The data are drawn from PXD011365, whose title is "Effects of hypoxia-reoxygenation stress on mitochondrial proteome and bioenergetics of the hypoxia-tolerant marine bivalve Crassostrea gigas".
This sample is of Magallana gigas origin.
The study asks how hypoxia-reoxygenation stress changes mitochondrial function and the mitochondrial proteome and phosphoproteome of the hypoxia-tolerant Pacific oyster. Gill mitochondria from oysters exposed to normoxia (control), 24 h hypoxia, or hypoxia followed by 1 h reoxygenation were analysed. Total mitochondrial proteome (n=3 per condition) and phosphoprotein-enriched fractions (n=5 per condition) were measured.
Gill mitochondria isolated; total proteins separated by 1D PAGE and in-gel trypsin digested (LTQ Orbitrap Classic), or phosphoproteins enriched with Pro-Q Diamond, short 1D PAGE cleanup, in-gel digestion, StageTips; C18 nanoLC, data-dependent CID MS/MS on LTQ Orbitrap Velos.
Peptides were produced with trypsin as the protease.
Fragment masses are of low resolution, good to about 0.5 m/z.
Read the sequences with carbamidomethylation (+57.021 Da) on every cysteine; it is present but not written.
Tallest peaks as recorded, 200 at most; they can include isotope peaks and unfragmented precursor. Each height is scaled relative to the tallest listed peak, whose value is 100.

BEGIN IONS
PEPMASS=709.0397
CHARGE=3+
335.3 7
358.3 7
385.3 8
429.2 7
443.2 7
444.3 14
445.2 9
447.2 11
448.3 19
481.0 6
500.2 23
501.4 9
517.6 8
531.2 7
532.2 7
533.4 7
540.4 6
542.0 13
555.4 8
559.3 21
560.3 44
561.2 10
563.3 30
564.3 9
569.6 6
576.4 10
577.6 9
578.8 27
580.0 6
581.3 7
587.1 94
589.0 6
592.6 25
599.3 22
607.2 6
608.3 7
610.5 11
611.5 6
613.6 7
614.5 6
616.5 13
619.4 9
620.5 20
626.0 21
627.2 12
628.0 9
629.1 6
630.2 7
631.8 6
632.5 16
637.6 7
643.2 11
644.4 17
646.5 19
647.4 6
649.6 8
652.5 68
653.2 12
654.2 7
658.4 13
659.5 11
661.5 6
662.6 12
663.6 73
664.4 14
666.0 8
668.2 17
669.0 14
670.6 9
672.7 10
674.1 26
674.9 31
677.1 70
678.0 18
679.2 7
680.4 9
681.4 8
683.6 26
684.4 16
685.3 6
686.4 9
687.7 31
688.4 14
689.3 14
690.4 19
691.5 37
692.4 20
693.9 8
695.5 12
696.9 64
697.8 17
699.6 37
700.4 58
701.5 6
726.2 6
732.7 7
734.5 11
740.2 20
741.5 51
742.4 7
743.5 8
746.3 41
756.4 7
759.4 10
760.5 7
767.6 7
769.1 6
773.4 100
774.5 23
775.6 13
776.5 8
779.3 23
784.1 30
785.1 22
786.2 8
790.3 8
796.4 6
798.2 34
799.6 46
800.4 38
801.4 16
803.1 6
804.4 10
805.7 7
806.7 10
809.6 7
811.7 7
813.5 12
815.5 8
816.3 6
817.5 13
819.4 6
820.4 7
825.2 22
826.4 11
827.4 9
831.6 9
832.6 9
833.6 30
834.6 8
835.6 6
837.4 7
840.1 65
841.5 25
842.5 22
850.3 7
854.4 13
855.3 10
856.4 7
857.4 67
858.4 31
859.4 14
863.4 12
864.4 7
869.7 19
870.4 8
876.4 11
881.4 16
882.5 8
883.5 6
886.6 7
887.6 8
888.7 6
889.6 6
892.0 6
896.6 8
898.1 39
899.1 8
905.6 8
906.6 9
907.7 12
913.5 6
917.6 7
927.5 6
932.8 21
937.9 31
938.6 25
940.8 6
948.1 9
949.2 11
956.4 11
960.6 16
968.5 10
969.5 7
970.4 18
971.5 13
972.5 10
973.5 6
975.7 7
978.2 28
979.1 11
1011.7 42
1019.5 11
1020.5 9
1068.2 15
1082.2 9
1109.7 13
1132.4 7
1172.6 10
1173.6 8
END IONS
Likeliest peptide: GICEALRPLDNLDVDGLVR
Match probability: 99%
Mods: only the fixed ones | Elemental formula: C90H153N27O30S | Error: -1.2 ppm | Explained intensity: 22%
Annotated peaks:
773.4	y7
663.6	y12²⁺
677.1	b12²⁺
652.5	y17³⁺
741.5	y13²⁺
898.1	y16²⁺
798.2	y14²⁺
833.6	y15²⁺
563.3	b10²⁺
784.1	b14²⁺
978.2	y17²⁺
841.5	b15²⁺
774.5	y7 M+1
559.3	y5
620.5	b11²⁺
644.4	b6
444.3	y4
658.4	y6
734.5	b13²⁺
531.2	b5
886.6	y8